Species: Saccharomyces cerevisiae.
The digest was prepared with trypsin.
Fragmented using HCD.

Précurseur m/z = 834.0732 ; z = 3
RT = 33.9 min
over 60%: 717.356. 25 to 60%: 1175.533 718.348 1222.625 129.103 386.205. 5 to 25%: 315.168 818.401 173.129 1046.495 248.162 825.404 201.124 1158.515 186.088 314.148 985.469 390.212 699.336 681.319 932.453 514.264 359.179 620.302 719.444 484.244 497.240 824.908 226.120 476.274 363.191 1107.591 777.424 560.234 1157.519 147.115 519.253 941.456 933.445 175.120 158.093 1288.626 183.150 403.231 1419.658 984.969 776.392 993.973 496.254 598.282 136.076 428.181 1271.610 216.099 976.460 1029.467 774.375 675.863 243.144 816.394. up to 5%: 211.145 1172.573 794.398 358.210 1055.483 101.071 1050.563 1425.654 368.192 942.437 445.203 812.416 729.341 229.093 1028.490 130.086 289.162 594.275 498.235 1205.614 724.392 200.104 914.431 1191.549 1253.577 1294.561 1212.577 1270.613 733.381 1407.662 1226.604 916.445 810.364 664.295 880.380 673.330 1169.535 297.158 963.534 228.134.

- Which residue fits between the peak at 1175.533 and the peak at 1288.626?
  The spacing of 113.093 matches leucine or isoleucine (L/I), whose residue mass is 113.084.

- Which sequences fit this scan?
  SLNAQPLGTDNTIENNTPTETNR, 99%

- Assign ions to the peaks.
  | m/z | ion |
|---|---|
| 101.071 | immonium Q |
| 158.093 | y1-NH3 |
| 173.129 | a2 |
| 175.120 | y1 |
| 183.150 | int. PL-CO |
| 186.088 | int. NA |
| 200.104 | int. AQ |
| 201.124 | b2 |
| 211.145 | int. PL |
| 216.099 | int. NT |
| 226.120 | int. QP |
| 228.134 | int. LN |
| 229.093 | int. NN |
| 289.162 | y2 |
| 297.158 | b3-H2O |
| 314.148 | int. NAQ |
| 315.168 | b3 |
| 358.210 | a4 |
| 359.179 | y6^2 |
| 368.192 | b4-H2O |
| 386.205 | b4 |
| 390.212 | y3 |
| 484.244 | int. PLGTD |
| 496.254 | b5-H2O |
| 497.240 | b5-NH3 |
| 514.264 | b5 |
| 519.253 | y4 |
| 598.282 | int. PLGTDN |
| 620.302 | y5 |
| 699.336 | y6-H2O |
| 717.356 | y6 |
| 724.392 | b7 |
| 818.401 | y7 |
| 880.380 | y16-NH3^2 |
| 914.431 | y8-H2O |
| 932.453 | y8 |
| 984.969 | y18-H2O^2 |
| 985.469 | y18-NH3^2 |
| 993.973 | y18^2 |
| 1028.490 | y9-H2O |
| 1029.467 | y9-NH3 |
| 1046.495 | y9 |
| 1157.519 | y10-H2O |
| 1158.515 | y10-NH3 |
| 1175.533 | y10 |
| 1212.577 | b12 |
| 1270.613 | y11-H2O |
| 1271.610 | y11-NH3 |
| 1288.626 | y11 |

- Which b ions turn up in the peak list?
  b2, b3, b4, b5, b7 and b12.

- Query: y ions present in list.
  y1, y2, y3, y4, y5, y6, y7, y8, y9, y10, y11 and y18.

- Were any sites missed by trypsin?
  No missed sites.

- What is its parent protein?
  Protein ATP12, mitochondrial (ATP12, P22135), residues 24 to 46.